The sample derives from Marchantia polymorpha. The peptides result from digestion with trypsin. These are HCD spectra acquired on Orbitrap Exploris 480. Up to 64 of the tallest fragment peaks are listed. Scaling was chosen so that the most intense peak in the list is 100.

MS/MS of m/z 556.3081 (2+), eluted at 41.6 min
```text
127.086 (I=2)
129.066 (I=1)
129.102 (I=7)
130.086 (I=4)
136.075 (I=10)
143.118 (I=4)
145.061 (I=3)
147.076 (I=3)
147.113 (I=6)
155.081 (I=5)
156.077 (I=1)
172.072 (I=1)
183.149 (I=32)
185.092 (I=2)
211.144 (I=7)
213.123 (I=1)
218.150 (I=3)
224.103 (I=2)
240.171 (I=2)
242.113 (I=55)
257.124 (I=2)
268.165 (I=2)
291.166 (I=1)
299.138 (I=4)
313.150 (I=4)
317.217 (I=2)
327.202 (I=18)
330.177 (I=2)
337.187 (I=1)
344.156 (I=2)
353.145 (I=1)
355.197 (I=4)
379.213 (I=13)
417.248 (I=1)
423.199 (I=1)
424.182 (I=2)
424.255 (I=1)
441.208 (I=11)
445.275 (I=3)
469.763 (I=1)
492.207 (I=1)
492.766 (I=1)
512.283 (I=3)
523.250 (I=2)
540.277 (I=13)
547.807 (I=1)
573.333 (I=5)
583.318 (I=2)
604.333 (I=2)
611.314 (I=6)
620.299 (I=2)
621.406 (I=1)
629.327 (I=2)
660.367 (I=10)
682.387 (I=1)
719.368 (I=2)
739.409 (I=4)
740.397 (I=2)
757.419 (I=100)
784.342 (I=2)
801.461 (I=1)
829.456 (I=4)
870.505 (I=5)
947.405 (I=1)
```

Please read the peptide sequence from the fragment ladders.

Precursor (2+) at m/z 556.3081: neutral mass 1110.602 Da.

Start at 19.018 (water plus a proton) and follow the y series from the C-terminus:
y1 147.113: +128.095 = K
y2 218.150: +71.037 = A
y3 317.217: +99.067 = V
y4 445.275: +128.058 = Q
y 573.333: +128.058 = a gap consistent with Q, or A + G
y 660.367: +87.034 = S
y 757.419: +97.052 = P
y 870.505: +113.086 = L/I
Step from the last y ion to MH+: 241.10 = a gap, not read here

b series | from N-terminus | start H+ (1.007):
b2 145.061: +144.054 = a gap consistent with G + S
b3 242.113: +97.052 = P
b4 355.197: +113.084 = L/I

Reading, N- to C-terminus: [144.054 Da]PLPS[128.058 Da]QVAK (unresolved stretches are given as masses). I and L are not distinguished.

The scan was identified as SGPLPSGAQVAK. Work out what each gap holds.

The gap of 144.054 is SG, calculated 144.053.
The gap of 128.058 is GA, calculated 128.059.
Whole peptide: calculated 1110.603 Da, measured 1110.602.

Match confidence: firm, 99%
Annotated peaks:
757.42  y8
242.11  b3
183.15  internal PL-CO
327.20  a4
379.21  y8++
540.28  internal PSGAQV
441.21  internal PSGAQ
660.37  y7
211.14  internal PL
129.10  y1-H2O
147.11  y1
870.51  y9
573.33  y6
155.08  internal GP
739.41  y8-H2O
313.15  internal PSGA
130.09  y1-NH3
355.20  b4
218.15  y2
145.06  b2
445.28  y4
224.10  b3-H2O
740.40  y8-NH3
185.09  internal PS
317.22  y3
344.16  internal SGAQ
268.17  internal GPL
127.09  internal GP-CO
257.12  internal GAQ
337.19  b4-H2O
129.07  internal GA